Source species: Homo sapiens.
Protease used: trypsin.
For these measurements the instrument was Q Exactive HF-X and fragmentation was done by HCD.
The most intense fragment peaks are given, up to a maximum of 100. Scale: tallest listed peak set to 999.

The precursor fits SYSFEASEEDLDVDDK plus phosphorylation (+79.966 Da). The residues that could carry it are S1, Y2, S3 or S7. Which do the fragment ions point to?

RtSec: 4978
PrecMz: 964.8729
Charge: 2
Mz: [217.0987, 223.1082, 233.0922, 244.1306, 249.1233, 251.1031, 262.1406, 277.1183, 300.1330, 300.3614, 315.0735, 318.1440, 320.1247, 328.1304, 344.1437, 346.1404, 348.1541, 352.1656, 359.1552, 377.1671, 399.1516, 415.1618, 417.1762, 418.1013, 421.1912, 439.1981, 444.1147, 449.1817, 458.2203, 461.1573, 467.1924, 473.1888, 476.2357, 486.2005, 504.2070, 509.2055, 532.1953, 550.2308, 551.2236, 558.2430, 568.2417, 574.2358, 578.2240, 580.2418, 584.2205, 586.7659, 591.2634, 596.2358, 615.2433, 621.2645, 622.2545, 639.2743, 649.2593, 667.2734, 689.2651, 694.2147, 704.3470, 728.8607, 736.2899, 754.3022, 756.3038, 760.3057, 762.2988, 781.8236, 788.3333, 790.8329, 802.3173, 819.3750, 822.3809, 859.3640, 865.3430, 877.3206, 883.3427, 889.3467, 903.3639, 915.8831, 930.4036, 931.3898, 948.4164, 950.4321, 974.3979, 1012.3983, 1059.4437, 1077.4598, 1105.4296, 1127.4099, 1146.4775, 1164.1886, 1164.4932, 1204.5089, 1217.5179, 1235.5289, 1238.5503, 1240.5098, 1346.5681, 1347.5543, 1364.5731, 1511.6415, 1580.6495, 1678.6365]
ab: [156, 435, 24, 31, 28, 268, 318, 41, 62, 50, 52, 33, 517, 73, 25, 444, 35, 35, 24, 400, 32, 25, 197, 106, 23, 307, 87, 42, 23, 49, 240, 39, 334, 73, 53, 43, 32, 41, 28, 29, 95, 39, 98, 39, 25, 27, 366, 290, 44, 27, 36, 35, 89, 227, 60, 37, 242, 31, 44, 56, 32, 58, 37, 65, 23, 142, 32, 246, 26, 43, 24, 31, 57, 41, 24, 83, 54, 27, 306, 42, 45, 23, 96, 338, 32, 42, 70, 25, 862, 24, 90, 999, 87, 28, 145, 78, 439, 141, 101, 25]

A fit to b2 at 251.1031 and y14 at 1678.6365 is obtained with S3 and not with Y2. It is S3, and not S1, that fits b2 at 251.1031 and y14 at 1678.6365. A fit to y10 at 1164.4932, y11 at 1235.5289 and y12 at 1364.5731 is obtained with S3 and not with S7. Site = S3; peptide = SYS[Phospho]FEASEEDLDVDDK.

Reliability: very high
Explained peaks: 223.1082 -> a2; 233.0922 -> b2-H2O; 244.1306 -> y2-H2O; 249.1233 -> int. FE-CO; 251.1031 -> b2; 262.1406 -> y2; 277.1183 -> int. FE; 315.0735 -> int. S[Phospho]F; 320.1247 -> b3-H3PO4; 344.1437 -> int. DLD; 348.1541 -> int. FEA; 359.1552 -> y3-H2O; 377.1671 -> y3; 418.1013 -> b3; 444.1147 -> int. S[Phospho]FE; 458.2203 -> y4-H2O; 467.1924 -> b4-H3PO4; 473.1888 -> int. EDLD; 476.2357 -> y4; 574.2358 -> y5-NH3; 591.2634 -> y5; 596.2358 -> b5-H3PO4; 667.2734 -> b6-H3PO4; 694.2147 -> b5; 704.3470 -> y6; 754.3022 -> b7-H3PO4; 790.8329 -> y14-H3PO4^2+; 819.3750 -> y7; 883.3427 -> b8-H3PO4; 915.8831 -> prec-H3PO4^2+; 930.4036 -> y8-H2O; 931.3898 -> y8-NH3; 948.4164 -> y8; 1012.3983 -> b9-H3PO4; 1059.4437 -> y9-H2O; 1077.4598 -> y9; 1127.4099 -> b10-H3PO4; 1146.4775 -> y10-H2O; 1164.4932 -> y10; 1217.5179 -> y11-H2O; 1235.5289 -> y11; 1240.5098 -> b11-H3PO4; 1346.5681 -> y12-H2O; 1347.5543 -> y12-NH3; 1364.5731 -> y12; 1511.6415 -> y13; 1580.6495 -> y14-H3PO4; 1678.6365 -> y14